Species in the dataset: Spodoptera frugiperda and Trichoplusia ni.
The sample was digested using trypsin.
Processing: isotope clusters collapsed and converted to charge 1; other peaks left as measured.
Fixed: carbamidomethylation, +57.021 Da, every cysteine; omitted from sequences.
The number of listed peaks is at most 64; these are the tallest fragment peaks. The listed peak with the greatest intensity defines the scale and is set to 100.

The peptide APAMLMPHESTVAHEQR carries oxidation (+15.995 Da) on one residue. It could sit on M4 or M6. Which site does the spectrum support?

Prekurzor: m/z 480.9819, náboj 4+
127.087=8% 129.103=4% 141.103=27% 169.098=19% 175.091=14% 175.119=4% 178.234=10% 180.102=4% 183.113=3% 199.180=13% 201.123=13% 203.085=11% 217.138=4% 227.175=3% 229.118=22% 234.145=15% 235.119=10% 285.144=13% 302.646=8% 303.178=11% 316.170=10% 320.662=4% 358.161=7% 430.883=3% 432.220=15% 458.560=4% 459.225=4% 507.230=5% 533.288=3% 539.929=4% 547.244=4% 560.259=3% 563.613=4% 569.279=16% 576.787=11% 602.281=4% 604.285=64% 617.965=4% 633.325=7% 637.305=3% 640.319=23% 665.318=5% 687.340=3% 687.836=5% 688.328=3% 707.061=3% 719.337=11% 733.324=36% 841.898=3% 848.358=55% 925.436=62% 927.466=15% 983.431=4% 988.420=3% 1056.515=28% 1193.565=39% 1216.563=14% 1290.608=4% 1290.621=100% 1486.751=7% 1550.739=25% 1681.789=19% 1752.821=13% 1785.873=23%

With the modification on M6 there is a fit to y12^2 at 719.337 and y13 at 1550.739; with it on M4 there is not. M6 bears the modification, and the peptide is APAMLM[Oxidation]PHESTVAHEQR.

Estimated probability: 0.90
Close rivals: APAM[Oxidation]LMPHESTVAHEQR (prob. 0.05)
Labelled peaks, assuming the first:
a2 141.103
b2 169.098
int(AM-CO) 175.091
y1 175.119
int(TV-H2O) 183.113
int(TV) 201.123
int(AM) 203.085
int(PH) 235.119
y4^2 285.144
y2 303.178
int(AML) 316.170
y5^2 320.662
y11^3 430.883
y3 432.220
int(PAMLM[Oxidation]) 560.259
y4 569.279
y11-NH3^2 637.305
y5 640.319
y12^2 719.337
y16^2 925.436
y8 927.466
y9 1056.515
y10 1193.565
y11 1290.621
y13-CH4SO 1486.751
y13 1550.739
y14 1681.789
y15 1752.821
y16-CH4SO 1785.873